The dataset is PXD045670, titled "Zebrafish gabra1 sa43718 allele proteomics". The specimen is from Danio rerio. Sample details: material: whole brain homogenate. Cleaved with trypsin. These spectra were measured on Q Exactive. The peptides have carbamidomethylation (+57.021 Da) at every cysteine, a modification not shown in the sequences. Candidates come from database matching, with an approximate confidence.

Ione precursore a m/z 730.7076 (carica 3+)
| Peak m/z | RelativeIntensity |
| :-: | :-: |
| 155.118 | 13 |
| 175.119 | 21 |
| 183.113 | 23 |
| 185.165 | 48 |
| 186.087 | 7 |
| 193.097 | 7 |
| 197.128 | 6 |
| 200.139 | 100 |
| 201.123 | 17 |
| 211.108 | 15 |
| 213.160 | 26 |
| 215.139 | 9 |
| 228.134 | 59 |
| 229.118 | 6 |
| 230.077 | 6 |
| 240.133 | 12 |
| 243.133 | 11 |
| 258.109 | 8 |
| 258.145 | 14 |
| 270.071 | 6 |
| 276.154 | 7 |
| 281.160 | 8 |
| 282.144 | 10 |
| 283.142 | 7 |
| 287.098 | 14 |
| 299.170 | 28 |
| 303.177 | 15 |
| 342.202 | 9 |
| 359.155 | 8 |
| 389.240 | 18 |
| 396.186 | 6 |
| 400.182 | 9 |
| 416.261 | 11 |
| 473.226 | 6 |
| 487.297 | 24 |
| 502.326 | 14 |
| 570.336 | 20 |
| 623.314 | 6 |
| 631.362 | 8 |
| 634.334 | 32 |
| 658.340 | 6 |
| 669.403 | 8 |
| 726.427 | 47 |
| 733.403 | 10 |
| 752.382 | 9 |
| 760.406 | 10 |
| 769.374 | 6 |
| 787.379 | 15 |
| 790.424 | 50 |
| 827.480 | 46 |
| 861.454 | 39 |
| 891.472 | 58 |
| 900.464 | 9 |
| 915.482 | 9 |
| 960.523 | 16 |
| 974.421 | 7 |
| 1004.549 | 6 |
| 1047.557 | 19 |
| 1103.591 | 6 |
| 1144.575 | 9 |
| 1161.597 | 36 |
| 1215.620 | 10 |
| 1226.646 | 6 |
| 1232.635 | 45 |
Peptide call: VIESTQELGNDLTGVM(+15.99)ALQR
Estimated confidence: very high, 99%
Also possible: none
Elemental formula: C91H156N26O34S | Mass error: +0.5 ppm | Intensity explained: 43% | Cleavages seen: 14 of 19 | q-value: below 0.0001 | Protein match: Spectrin beta chain (sptbn1, A0AB13A3L2) | Observed mass: 2189.101 Da | Residues the ladder does not order: V1-I2, S4-Q6, G9-D11
Annotated peaks: 891.47 -> y8, 790.42 -> y7, 185.17 -> a2, 726.43 -> y7-CH4SO, 634.33 -> y5, 213.16 -> b2, 487.30 -> y4, 175.12 -> y1, 570.34 -> y5-CH4SO, 787.38 -> b7, 303.18 -> y2, 287.10 -> GND internal, 258.15 -> TGV internal, 240.13 -> TGV-H2O internal, 416.26 -> y3, 733.40 -> y6, 1215.62 -> y11-H2O, 342.20 -> b3, 400.18 -> LGND internal, 900.46 -> b8, 359.16 -> TQE internal, 669.40 -> y6-CH4SO, 658.34 -> b6, 1226.65 -> y12-CH4SO, 1004.55 -> y9, 769.37 -> b7-H2O
Probably mixed in: NLANSVTEEILEK/2 at m/z 730.39, with 228.13 -> b2, 276.15 -> y2, 299.17 -> b3, 389.24 -> y3, 502.33 -> y4, 631.36 -> y5, 760.41 -> y6, 861.45 -> y7, 960.52 -> y8, 1047.56 -> y9, 1161.60 -> y10, 1232.64 -> y11